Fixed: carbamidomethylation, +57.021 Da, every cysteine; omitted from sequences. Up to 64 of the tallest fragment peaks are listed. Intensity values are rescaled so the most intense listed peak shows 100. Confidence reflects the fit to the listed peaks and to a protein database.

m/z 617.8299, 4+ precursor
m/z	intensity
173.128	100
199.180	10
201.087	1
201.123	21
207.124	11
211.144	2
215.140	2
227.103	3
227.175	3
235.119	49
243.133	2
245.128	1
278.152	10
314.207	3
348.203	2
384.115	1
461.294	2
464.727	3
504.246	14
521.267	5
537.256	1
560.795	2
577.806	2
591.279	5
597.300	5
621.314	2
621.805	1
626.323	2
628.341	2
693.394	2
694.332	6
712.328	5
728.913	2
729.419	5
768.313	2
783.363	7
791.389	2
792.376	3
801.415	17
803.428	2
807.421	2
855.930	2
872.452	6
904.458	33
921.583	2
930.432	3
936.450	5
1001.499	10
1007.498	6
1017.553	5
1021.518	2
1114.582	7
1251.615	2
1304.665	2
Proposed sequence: SILLPHPSAGMLHIEAPLSPEMK - secure, 99%
Molecular formula: C111H182N28O31S2
Calculated mass: 2467.2967 Da
Precursor mass error: -2.5 ppm
Protein match: Pseudouridine synthase (CCNA_02059, A0A0H3C9P6)
Species: Caulobacter vibrioides
Observed mass: 2467.290 Da
Annotated peaks:
* 173.13 = a2
* 199.18 = internal IL-CO
* 201.09 = internal EA
* 201.12 = b2
* 207.12 = internal PH-CO
* 211.14 = internal LP
* 215.14 = internal IE-CO
* 227.10 = internal PE
* 227.18 = internal IL
* 235.12 = internal PH
* 243.13 = internal IE
* 278.15 = y2
* 314.21 = b3
* 348.20 = internal LPH
* 504.25 = y4
* 591.28 = y5
* 626.32 = y11++
* 801.42 = y7
* 855.93 = y16++
* 872.45 = y8
* 904.46 = y17++
* 1001.50 = y9
* 1021.52 = y19++
* 1114.58 = y10

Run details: The sample derives from Caulobacter vibrioides. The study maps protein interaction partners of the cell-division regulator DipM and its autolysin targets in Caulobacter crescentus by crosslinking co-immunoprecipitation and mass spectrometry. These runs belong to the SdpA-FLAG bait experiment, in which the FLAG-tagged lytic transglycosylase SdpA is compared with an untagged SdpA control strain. Recorded for this sample: strain: NA1000 derivative; material: cells; extract: anti-FLAG co-immunoprecipitation after formaldehyde crosslinking. Cleaved with trypsin. Which instrument and fragmentation? Q Exactive Plus and HCD.